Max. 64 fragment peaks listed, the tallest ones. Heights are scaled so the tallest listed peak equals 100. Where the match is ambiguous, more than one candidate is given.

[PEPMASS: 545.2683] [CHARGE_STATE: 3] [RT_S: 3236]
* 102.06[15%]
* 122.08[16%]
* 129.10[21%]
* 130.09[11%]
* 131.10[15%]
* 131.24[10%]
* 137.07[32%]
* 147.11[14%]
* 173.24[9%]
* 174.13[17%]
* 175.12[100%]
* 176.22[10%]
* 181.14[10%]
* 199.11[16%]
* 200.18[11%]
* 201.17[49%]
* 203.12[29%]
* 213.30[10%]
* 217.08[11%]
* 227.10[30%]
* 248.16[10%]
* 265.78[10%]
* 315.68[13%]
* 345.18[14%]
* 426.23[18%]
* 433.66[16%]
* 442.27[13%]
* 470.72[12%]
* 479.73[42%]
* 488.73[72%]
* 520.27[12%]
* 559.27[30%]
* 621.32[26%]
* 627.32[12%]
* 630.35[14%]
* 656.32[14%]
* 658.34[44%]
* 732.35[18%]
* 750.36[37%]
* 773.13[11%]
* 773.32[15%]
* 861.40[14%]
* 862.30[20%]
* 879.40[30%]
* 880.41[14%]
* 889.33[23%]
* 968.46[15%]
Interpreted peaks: 147.11 -> y_1, 248.16 -> y_2, 520.27 -> y_5, 621.32 -> y_6, 750.36 -> y_7, 879.40 -> y_8, 488.73 -> y_9^2, 217.08 -> b_2, 345.18 -> b_3, 559.27 -> b_5, 658.34 -> b_6, 129.10 -> y_1-18, 130.09 -> y_1-17, 732.35 -> y_7-18, 861.40 -> y_8-18, 479.73 -> y_9-18^2, 426.23 -> b_4-18, 199.11 -> PE-28 internal, 227.10 -> PE internal, 442.27 -> KVDV internal, 102.06 -> Imm-E
Plausible peptides:
- TDKVDVPEETNTGTK: 99%
Modified residues: none
Chemical formula: C67H112N18O29
Error: -0.7 ppm
Share of listed intensity explained: 50%
Species: Physcomitrium patens
Measured neutral mass: 1632.783 Da
Residues the ladder does not order: T1-D2, V4-D5, N11-G13

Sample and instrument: Species sampled: Physcomitrium patens. Sample conditions: material: protonema; treatment: high light; time: 1 h; mixed genotypes: wild type background (plastid roGFP2 sensor line) and gr1 knockout. Protein digestion was performed with trypsin. Instrument: Q Exactive, HCD.